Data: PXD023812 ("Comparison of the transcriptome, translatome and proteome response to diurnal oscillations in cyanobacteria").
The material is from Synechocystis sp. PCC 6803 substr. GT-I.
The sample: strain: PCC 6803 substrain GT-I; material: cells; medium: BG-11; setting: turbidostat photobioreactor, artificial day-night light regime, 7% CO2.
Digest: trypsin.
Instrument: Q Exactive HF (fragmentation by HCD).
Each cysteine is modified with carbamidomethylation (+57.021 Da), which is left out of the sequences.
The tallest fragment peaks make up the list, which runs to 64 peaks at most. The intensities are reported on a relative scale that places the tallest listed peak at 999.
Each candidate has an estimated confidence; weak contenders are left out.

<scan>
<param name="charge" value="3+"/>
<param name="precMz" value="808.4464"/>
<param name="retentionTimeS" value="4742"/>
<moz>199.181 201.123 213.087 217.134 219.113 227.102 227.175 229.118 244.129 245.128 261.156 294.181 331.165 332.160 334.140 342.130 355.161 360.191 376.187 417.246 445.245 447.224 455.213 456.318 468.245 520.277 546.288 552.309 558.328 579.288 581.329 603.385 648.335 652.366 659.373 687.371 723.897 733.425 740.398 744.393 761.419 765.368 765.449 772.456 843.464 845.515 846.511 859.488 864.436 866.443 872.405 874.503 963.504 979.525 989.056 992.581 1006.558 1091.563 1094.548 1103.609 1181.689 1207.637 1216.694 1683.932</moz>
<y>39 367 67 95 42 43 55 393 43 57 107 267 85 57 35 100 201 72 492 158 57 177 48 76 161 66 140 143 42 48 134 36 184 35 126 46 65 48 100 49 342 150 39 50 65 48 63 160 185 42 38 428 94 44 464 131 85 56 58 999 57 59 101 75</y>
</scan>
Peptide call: DIFAPPVPEQIIPFSLIEGVNK
Match probability: 99%
Other contenders: none
Modified residues: none
Monoisotopic mass: 2422.3148 Da
Mass error: +1.1 ppm
Share of listed intensity explained: 70%
Backbone bonds with an ion: 14 of 21
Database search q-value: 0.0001
Protein: Slr1944 protein (slr1944, P74506)
Protein positions: 425-446
Residues whose order the peaks leave open: D1-I2, P5-V7, P8-Q10, G19-V20, N21-K22
Annotated peaks: 1103.609 y10, 376.187 b3, 989.056 y18^2, 229.118 b2, 201.123 a2, 294.181 int PPV, 355.161 int PEQ, 648.335 int PPVPEQ, 447.224 b4, 468.245 int PEQI, 859.488 y8, 417.246 y4, 552.309 y10^2, 546.288 y5, 581.329 int PEQII, 659.373 y6, 261.156 y2, 1216.694 y11, 740.398 b7, 217.134 int PF-28, 1006.558 y9, 1683.932 y15, 520.277 int PPVPE, 1207.637 b11, 1094.548 b10, 332.160 int PFS, 445.245 int IPFS, 245.128 int PF, 227.175 int II, 772.456 y7, 687.371 int PFSLIE, 244.129 y2-17, 227.102 int PE, 558.328 int PFSLI, 219.113 int FA, 199.181 int II-28
Probable co-eluting peptide: GIPDEIFELFPVLK, charge 2, m/z 808.95; its peaks: 456.318 y4, 603.385 y5, 845.515 y7, 992.581 y8